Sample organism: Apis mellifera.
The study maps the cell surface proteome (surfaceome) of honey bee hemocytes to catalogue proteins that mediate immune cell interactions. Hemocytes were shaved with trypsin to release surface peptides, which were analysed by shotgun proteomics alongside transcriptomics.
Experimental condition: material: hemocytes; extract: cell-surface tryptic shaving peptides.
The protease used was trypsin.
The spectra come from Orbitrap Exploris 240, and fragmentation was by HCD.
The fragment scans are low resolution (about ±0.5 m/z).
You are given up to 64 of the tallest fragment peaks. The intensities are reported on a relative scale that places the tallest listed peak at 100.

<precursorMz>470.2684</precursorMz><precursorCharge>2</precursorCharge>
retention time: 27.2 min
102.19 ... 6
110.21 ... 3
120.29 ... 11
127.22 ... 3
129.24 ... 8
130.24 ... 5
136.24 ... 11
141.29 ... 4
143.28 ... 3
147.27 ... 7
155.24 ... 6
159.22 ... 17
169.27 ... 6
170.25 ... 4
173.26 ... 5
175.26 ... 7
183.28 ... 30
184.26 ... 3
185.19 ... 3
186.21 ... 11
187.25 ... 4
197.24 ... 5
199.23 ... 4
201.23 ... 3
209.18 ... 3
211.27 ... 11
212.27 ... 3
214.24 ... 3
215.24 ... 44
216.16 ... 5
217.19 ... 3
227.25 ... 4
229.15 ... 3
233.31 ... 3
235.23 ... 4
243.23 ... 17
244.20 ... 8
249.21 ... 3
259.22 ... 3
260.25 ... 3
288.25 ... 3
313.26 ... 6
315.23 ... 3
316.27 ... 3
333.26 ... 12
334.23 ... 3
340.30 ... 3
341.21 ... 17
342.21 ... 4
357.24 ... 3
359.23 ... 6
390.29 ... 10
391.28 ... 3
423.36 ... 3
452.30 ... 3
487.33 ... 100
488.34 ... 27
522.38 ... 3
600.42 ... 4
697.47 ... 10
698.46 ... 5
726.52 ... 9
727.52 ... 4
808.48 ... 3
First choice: IEPIPGWK 0.99
Molecular formula: C46H70N10O11
Theoretical neutral mass: 938.5226 Da
Matched intensity: 52%
Cleavages seen: 6 of 7
Protein: Thioredoxin-related transmembrane protein 1 (LOC414042, A0A7M7KZW4)
Protein positions: 139-146
Organism: Apis mellifera
Measured neutral mass: 938.522 Da
Stretches of unproven order: I1-E2
Ions assigned: 147.27: y1 | 333.26: y2 | 390.29: y3 | 487.33: y4 | 600.42: y5 | 697.47: y6 | 243.23: b2 | 340.30: b3 | 129.24: y1-H2O | 315.23: y2-H2O | 316.27: y2-NH3 | 808.48: y7-H2O | 215.24: a2 | 522.38: a5 | 159.22: W immonium | 391.28: y3 13C | 488.34: y4 13C | 698.46: y6 13C